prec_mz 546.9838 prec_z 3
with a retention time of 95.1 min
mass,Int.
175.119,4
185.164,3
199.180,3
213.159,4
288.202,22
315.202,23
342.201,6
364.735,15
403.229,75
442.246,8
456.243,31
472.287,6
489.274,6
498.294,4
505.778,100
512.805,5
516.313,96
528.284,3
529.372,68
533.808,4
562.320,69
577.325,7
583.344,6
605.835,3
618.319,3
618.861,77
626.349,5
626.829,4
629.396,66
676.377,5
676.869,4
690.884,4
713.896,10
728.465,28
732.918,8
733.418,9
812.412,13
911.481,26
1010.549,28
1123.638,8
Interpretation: IVENGLADVVLLDIR
ID confidence: 0.99
Other possibilities: none found
PTMs: none
Formula: C73H127N19O23
Precursor error: -3.4 ppm
Share of listed intensity explained: 54%
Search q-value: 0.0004
Ion assignments: 516.31 is y4, 403.23 is y3, 629.40 is y5, 456.24 is b4, 1010.55 is b10, 728.47 is y6, 911.48 is b9, 315.20 is y5 2+, 288.20 is y2, 364.74 is y6 2+, 812.41 is b8, 713.90 is y13 2+, 1123.64 is b11, 583.34 is y11-H2O 2+, 342.20 is b3, 626.35 is b6, 213.16 is b2, 175.12 is y1, 185.16 is a2

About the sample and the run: The sample was digested using trypsin. Acquired on LTQ Orbitrap Velos with CID.